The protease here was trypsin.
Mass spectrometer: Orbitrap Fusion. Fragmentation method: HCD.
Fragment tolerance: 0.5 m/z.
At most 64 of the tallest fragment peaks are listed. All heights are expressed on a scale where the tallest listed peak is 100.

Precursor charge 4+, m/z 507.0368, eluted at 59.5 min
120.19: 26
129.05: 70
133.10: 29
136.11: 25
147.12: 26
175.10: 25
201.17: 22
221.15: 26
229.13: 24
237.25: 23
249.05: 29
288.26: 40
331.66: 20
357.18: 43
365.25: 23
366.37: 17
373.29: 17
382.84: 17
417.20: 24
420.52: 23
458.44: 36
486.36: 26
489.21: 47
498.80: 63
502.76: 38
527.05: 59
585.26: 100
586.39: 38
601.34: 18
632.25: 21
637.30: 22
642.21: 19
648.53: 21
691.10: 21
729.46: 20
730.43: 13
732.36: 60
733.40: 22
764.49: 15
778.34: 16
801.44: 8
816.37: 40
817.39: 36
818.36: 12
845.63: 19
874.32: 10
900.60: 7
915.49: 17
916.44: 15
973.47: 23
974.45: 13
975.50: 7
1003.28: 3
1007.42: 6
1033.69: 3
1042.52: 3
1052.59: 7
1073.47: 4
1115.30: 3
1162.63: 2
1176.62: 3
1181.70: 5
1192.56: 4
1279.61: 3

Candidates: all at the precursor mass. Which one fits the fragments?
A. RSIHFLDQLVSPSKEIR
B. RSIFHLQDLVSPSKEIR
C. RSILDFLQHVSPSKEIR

Answer: C
Matched b and y ions stand at 12 for A, 12 for B and 19 for C.

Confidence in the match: 0.99
Peaks accounted for: y1 (175.10); y2 (288.26); y3 (417.20); y5 (632.25); y6 (729.46); y7 (816.37); y8 (915.49); y8++ (458.44); y9 (1052.59); y9++ (527.05); y13++ (778.34); b3 (357.18); b5 (585.26); b6 (732.36); b8 (973.47); y10-H2O (1162.63); b10-NH3 (1192.56); b11-NH3 (1279.61); a1 (129.05); precursor-H2O++++ (502.76); b5 M+1 (586.39); b6 M+1 (733.40); b8 M+1 (974.45)